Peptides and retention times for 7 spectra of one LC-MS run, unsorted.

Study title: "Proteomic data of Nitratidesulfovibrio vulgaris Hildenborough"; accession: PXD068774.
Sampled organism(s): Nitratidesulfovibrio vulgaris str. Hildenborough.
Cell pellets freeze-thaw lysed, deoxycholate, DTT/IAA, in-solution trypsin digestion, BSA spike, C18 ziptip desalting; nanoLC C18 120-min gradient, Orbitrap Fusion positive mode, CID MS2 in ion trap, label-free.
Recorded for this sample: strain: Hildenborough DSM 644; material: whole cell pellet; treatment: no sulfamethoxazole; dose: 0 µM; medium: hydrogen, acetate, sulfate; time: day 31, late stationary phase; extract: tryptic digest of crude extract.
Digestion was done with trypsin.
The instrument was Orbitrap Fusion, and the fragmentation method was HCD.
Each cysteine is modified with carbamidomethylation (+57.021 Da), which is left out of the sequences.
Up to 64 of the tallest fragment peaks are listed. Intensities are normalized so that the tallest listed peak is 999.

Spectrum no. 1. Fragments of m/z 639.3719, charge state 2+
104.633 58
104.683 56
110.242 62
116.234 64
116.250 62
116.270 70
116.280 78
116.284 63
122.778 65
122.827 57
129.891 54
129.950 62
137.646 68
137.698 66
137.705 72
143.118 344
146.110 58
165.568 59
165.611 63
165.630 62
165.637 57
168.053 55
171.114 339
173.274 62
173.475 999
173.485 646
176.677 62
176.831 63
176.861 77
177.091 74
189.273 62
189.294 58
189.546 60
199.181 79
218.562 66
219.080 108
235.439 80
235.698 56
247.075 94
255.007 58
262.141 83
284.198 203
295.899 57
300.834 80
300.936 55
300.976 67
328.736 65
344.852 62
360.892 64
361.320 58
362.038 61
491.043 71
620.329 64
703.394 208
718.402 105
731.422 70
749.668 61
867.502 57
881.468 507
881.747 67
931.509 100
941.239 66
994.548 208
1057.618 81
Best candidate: AVLLYLETIDK
Match confidence: 99%
Matched peaks: y7 = 881.47; a2 = 143.12; b2 = 171.11; y8 = 994.55; b3 = 284.20; y6 = 718.40; y2 = 262.14
Elution time: 87.1 minutes

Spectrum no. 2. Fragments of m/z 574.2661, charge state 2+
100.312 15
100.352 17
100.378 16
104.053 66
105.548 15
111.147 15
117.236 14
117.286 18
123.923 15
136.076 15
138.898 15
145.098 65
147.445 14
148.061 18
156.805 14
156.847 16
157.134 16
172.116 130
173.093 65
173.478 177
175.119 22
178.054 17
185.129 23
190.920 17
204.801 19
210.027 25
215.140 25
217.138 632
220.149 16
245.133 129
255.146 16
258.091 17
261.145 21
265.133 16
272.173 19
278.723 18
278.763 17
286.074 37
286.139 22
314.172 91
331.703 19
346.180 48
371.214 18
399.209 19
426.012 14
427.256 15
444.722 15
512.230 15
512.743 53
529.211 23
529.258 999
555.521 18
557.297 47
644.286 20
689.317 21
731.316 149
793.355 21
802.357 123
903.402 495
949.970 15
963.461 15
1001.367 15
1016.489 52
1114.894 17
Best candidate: MITASDPCPR
Match confidence: 99%
Matched peaks: y4 = 529.26; a2 = 217.14; y8 = 903.40; y6 = 731.32; b2 = 245.13; y7 = 802.36; imm. M = 104.05; int. TA-CO = 145.10; int. TA = 173.09; y9 = 1016.49; b3 = 346.18; int. IT = 215.14; y1 = 175.12; y5 = 644.29; y2 = 272.17; b4-H2O = 399.21; int. PC = 258.09; y2-NH3 = 255.15; y4-NH3 = 512.23
Elution time: 23.4 minutes

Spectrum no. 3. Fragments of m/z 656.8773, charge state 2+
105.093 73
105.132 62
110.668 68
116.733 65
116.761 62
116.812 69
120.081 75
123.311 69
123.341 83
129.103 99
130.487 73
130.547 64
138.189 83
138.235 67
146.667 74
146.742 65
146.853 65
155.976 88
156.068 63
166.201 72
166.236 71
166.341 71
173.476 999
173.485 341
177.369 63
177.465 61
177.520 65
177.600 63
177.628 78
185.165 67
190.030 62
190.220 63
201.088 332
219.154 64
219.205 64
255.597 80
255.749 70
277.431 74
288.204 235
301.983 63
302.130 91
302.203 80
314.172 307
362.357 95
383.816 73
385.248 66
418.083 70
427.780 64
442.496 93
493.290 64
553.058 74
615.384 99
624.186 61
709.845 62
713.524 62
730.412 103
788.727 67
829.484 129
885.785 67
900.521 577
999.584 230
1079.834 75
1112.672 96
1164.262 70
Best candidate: AELVAVDLVDLR
Match confidence: 99%
Matched peaks: y8 = 900.52; b2 = 201.09; b3 = 314.17; y2 = 288.20; y9 = 999.58; y7 = 829.48; y6 = 730.41; y5 = 615.38; y10 = 1112.67
Elution time: 84.2 minutes

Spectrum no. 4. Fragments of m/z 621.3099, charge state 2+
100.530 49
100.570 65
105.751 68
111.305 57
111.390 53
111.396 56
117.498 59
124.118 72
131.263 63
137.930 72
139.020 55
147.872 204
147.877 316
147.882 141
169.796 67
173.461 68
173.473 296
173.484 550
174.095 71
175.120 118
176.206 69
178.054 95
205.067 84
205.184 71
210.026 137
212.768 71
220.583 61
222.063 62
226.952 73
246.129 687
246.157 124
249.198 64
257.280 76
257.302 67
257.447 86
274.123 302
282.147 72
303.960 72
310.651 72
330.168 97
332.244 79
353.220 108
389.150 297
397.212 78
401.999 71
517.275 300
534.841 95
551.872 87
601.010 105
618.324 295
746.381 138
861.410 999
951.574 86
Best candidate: [Gln->pyro-Glu]-QVAVDQTAAEAR
Match confidence: 99%
Matched peaks: y8 = 861.41; y5 = 517.28; y6 = 618.32; y7 = 746.38; y2 = 246.16; y1 = 175.12; b3 = 282.15
Elution time: 30.2 minutes

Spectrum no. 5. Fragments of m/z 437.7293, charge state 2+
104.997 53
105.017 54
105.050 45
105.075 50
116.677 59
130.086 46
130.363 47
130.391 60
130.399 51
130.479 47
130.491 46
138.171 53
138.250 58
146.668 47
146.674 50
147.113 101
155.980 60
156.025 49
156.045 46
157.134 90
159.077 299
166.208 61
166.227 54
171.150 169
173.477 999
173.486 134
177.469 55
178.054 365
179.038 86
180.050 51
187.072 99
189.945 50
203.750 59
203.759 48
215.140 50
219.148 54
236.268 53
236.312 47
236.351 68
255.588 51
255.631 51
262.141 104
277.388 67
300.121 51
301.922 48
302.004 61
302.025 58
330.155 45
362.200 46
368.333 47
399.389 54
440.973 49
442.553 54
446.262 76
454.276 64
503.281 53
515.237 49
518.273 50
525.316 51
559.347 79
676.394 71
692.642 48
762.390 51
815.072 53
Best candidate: DAEIALDK
Match confidence: 99%
Matched peaks: a2 = 159.08; y2 = 262.14; y1 = 147.11; b2 = 187.07; y5 = 559.35; y4 = 446.26; y1-NH3 = 130.09
Elution time: 23.4 minutes

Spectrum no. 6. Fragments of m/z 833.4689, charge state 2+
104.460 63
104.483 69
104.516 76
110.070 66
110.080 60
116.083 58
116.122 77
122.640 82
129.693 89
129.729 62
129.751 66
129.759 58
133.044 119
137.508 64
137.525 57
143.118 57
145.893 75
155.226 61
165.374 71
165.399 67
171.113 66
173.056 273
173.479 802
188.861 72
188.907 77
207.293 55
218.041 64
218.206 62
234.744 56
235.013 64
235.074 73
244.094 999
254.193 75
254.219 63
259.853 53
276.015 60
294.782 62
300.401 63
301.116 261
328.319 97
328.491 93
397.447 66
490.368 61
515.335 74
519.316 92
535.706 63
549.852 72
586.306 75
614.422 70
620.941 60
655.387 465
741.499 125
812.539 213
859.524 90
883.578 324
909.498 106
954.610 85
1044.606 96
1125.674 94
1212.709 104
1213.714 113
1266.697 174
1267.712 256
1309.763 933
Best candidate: DGALPSGNAAALLNLLR
Match confidence: 99%
Matched peaks: b3 = 244.09; y13 = 1309.76; y13++ = 655.39; y8 = 883.58; b2 = 173.06; y7 = 812.54; y6 = 741.50; y12 isotope = 1213.71; y12 = 1212.71; y11 = 1125.67; y9 = 954.61; y4 = 515.34
Elution time: 111.5 minutes

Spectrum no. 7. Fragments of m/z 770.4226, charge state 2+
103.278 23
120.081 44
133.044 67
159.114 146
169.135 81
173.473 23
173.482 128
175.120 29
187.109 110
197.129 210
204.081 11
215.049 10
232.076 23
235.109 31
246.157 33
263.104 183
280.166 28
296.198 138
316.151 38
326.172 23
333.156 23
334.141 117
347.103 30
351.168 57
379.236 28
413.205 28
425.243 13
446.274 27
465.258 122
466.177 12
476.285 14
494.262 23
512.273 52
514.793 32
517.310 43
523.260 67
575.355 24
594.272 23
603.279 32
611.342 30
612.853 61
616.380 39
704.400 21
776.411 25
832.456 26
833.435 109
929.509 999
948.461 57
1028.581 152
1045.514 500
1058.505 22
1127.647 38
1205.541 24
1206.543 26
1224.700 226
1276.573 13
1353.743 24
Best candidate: SVEPVVPQEVSITR
Match confidence: 99%
Matched peaks: y8 = 929.51; y11 = 1224.70; int. PV = 197.13; y9 = 1028.58; a2 = 159.11; int. PVV = 296.20; y8++ = 465.26; b2 = 187.11; int. PV-CO = 169.14; y11++ = 612.85; b5 = 512.27; y10 = 1127.65; b3 = 316.15; y9++ = 514.79; b6 = 611.34; y1 = 175.12; b4 = 413.21; y7 = 832.46; y5 = 575.36; y12 = 1353.74; int. VEP = 326.17; b5-H2O = 494.26; y6 = 704.40; y4 = 476.29; int. VEPV = 425.24
Elution time: 49.9 minutes